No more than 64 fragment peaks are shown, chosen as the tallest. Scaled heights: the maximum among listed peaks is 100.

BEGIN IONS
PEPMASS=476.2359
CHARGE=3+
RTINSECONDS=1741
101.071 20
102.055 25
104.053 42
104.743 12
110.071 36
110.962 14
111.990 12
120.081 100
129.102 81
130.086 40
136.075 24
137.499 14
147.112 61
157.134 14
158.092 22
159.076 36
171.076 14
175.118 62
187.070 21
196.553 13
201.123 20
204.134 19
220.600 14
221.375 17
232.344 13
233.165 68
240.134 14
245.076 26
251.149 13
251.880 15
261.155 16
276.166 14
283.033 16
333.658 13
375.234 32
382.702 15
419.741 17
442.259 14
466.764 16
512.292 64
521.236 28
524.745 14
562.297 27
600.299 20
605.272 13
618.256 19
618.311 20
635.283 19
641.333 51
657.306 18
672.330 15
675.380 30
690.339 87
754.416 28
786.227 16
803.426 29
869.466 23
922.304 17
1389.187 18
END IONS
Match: IDESNNLEHVTR [0.99]
Modifications: none; Chemical formula: C58H95N19O23; Monoisotopic mass: 1425.6848 Da; Matched intensity: 23%; Cleavages seen: 7 of 11; Neutral mass: 1425.686 Da; Order not shown by the fragments: D2-N6
Interpreted peaks: 175.12 y1; 276.17 y2; 375.23 y3; 512.29 y4; 641.33 y5; 754.42 y6; 657.31 y11^2+; 158.09 y1-NH3; 201.12 a2; 102.06 imm(E); 110.07 imm(H)

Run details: Taxon: Sparus aurata. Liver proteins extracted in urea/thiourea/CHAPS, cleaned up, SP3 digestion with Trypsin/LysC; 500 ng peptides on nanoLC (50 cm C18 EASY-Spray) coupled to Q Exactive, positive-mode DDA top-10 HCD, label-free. Recorded for this sample: material: liver; trial: overcrowding; time: 54 days. The protein sample was treated with trypsin for digestion. The instrument was Q Exactive.